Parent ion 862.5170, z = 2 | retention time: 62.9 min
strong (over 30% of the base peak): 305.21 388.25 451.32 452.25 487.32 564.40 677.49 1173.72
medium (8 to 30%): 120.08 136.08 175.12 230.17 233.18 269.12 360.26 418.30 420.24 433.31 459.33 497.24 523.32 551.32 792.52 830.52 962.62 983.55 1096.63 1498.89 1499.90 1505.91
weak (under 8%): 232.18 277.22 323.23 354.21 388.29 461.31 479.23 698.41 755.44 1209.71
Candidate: [+304.2071]-M[+15.9949]VPNGLDILK[+304.2071]
Probability correct: 0.99
Modifications: a TMTpro tag on the N-terminus, oxidation on M1 and a TMTpro tag on K10
Precursor mass error: -0.3 ppm
Bond coverage: 7 of 9
Neutral mass: 1723.019 Da
Peak identities:
mz,ion
451.32,y1
564.40,y2
677.49,y3
792.52,y4
962.62,y6
1173.72,y8
452.25,b1
551.32,b2
433.31,y1-H2O
487.32,b2-CH4SO
698.41,b4-CH4SO
755.44,b5-CH4SO
983.55,b7-CH4SO
1096.63,b8-CH4SO
1209.71,b9-CH4SO
523.32,a2
830.52,p-CH4SO++
269.12,internal PNG
497.24,internal PNGLD
305.21,cleaved tag

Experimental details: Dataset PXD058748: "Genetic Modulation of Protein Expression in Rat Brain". Taxon: Rattus norvegicus. Conditions of this sample: material: whole brain. The peptides come from proteins digested with trypsin. For these measurements the instrument was Orbitrap Fusion and fragmentation was done by HCD.